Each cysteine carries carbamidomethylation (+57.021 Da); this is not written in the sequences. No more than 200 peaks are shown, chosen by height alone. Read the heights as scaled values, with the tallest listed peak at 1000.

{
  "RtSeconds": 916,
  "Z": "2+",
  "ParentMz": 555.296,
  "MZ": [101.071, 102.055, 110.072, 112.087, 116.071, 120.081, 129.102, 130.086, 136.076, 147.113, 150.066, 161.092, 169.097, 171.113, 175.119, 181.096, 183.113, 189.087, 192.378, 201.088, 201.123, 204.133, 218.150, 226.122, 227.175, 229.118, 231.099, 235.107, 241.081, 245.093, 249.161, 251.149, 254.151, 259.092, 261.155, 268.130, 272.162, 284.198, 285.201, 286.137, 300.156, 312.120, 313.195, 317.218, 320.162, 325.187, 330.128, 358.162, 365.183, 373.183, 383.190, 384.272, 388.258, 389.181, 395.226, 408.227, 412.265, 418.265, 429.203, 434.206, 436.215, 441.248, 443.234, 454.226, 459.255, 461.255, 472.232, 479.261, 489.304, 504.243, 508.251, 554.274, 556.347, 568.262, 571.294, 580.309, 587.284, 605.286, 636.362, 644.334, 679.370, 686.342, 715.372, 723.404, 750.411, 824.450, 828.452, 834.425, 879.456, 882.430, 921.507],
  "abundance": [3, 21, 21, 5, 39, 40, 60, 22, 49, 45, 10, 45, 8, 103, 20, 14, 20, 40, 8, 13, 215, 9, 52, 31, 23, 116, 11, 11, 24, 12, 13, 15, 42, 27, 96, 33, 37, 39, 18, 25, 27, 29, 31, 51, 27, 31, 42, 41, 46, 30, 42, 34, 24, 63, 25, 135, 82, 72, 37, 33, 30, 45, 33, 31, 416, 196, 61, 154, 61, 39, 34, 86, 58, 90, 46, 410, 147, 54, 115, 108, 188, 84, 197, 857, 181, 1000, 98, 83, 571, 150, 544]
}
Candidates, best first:
* STPTSFATVAK	0.99
Elemental formula: C49H80N12O17 | Theoretical neutral mass: 1108.5764 Da | Explained intensity: 43% | Bonds covered: 8 of 10 | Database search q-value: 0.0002 | Source protein: Uncharacterized protein (PPAR00522_LOCUS5650, A0A7S0YCV8) | Location: 158-168 | Measured neutral mass: 1108.577 Da
Annotation: [(147.11, "y1"), (218.15, "y2"), (317.22, "y3"), (418.27, "y4"), (489.30, "y5"), (723.40, "y7"), (824.45, "y8"), (921.51, "y9"), (461.26, "y9 2+"), (189.09, "b2"), (286.14, "b3"), (129.10, "y1-H2O"), (130.09, "y1-NH3"), (201.12, "y2-NH3"), (268.13, "b3-H2O"), (161.09, "a2"), (171.11, "internal VA"), (235.11, "internal SF"), (254.15, "internal ATV-H2O"), (272.16, "internal ATV"), (300.16, "internal TPT"), (320.16, "internal FAT"), (504.24, "internal PTSFA"), (120.08, "imm. F")]

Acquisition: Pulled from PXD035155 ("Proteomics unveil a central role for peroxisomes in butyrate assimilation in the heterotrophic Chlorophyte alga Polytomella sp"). Sample origin: Polytomella sp. SAG 198.80. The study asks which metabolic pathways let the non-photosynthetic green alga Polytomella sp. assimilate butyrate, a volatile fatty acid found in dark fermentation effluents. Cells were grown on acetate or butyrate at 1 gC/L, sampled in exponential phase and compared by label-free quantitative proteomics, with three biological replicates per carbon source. Experimental condition: strain: SAG 198.80; material: cells; medium: HBP medium with butyrate (1 gC/L); time: exponential growth phase. Proteins were digested with trypsin. Which instrument? Q Exactive HF.